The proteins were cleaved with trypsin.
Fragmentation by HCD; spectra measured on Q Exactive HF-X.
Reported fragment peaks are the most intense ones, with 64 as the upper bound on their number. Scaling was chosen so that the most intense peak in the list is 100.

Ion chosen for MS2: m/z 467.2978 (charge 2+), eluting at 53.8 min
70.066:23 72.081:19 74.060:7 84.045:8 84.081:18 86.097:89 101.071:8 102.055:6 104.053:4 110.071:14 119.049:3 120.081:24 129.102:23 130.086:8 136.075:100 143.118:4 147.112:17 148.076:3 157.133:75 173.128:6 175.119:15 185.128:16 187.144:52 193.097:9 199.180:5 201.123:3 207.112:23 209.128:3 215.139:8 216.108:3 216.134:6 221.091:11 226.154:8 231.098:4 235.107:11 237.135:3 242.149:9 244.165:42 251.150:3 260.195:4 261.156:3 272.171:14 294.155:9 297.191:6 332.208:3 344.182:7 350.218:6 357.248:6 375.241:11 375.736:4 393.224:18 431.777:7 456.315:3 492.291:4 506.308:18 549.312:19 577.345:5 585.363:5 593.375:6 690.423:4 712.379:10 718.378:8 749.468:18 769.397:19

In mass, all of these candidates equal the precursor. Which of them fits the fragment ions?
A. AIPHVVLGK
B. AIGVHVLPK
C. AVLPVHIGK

Answer: B

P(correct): 0.99
Annotation: immonium P at 70.066, immonium V at 72.081, immonium K-17 at 84.081, immonium L/I at 86.097, immonium H at 110.071, y1-18 at 129.102, y1-17 at 130.086, y1 at 147.112, a2 at 157.133, b2 at 185.128, y2-18 at 226.154, int(VH) at 237.135, b3 at 242.149, y2 at 244.165, int(GVH) at 294.155, y5^2 at 297.191, int(HVL) at 350.218, y3 at 357.248, y7^2 at 375.241, int(GVHV) at 393.224, y8^2 at 431.777, y4 at 456.315, b6 at 577.345, y5 at 593.375, b7 at 690.423, y7 at 749.468